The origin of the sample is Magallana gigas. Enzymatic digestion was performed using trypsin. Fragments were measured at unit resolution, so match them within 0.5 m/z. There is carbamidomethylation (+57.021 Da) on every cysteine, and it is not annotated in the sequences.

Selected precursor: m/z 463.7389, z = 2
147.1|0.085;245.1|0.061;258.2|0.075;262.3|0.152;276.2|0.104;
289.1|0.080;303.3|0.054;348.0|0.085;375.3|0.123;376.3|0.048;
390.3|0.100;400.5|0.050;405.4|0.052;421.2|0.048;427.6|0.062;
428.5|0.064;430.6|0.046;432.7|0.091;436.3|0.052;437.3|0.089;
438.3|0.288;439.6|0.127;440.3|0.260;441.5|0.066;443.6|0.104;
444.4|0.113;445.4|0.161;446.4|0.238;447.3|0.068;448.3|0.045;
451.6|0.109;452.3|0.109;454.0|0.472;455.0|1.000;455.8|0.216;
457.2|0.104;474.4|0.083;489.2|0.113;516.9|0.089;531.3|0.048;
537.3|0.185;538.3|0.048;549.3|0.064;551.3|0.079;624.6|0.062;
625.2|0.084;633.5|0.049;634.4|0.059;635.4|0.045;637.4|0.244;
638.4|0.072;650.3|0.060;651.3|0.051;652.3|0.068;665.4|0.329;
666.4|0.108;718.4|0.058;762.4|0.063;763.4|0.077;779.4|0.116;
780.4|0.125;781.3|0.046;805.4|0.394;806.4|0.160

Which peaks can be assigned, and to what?
y(1) 147.1 | y(3) 438.3 | y(4) 537.3 | y(5) 665.4 | y(6) 779.4 | b(2) 262.3 | b(4) 489.2 | b(5) 652.3 | b(6) 780.4 | y(2)-NH3 258.2 | y(3)-NH3 421.2 | b(2)-NH3 245.1 | b(5)-H2O 634.4 | b(6)-NH3 763.4 | b(3) or y(6)^2 390.3 | precursor-H2O^2 455.0 | y(4) 13C 538.3 | y(5) 13C 666.4 | b(6) 13C 781.3

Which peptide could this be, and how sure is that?
FNQVYQK
Reliability: firm

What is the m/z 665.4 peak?
m/z 665.4 is due to y(5), that is, the last 5 residues (QVYQK), charge 1+.

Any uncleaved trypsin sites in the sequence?
Zero missed sites.

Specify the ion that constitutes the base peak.
The signal at m/z 455.0 is annotated precursor-H2O^2: the whole peptide after loss of water.